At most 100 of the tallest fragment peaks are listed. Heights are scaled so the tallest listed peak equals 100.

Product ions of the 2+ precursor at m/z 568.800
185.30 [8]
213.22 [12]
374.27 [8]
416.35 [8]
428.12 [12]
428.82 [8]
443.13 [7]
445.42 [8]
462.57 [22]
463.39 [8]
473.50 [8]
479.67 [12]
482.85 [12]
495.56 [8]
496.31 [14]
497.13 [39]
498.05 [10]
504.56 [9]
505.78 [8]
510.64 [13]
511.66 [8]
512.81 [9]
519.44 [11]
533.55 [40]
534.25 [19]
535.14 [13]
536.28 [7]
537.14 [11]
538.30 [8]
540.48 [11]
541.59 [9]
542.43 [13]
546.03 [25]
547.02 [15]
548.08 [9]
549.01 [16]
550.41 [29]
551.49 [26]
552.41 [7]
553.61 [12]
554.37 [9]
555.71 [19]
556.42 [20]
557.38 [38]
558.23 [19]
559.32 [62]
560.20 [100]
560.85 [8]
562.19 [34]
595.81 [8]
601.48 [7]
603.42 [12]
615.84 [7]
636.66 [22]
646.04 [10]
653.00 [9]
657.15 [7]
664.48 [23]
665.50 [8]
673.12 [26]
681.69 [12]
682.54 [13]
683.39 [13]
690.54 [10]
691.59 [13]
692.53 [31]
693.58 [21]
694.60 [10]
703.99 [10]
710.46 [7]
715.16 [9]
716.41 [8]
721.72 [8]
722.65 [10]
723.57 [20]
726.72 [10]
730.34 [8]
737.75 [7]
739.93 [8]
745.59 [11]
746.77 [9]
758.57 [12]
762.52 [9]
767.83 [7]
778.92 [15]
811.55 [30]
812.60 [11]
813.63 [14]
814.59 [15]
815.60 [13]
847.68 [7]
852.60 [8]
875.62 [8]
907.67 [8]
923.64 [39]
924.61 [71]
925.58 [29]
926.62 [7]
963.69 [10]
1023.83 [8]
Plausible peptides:
#1 LVAEYWAQR selected as M+1 [fairly high, 85%]
#2 VILFSDTGER [very low, 10%]
The evidence is split between these peptides.
Mods: none | Theoretical neutral mass: 1134.5822 Da | Intensity explained: 12% | Order taken from the database: L1-V2, Y5-W6, A7-R9
Ion assignments under the best match: 559.32: precursor-H2O^2; 923.64: y7; 462.57: y7^2; 723.57: y5; 213.22: b2; 762.52: b6; 374.27: y3; 185.30: a2; 852.60: y6

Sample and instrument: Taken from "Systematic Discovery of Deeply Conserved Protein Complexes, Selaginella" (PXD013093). Sample species: Selaginella moellendorffii. Recorded for this sample: run type: fraction series; material: green tissue; extract: native protein extract, size exclusion chromatography; fraction: SEC fraction 05. Protease for the digest: trypsin. The instrument used was Orbitrap Fusion Lumos. Expect fragment mass errors of up to 0.5 m/z.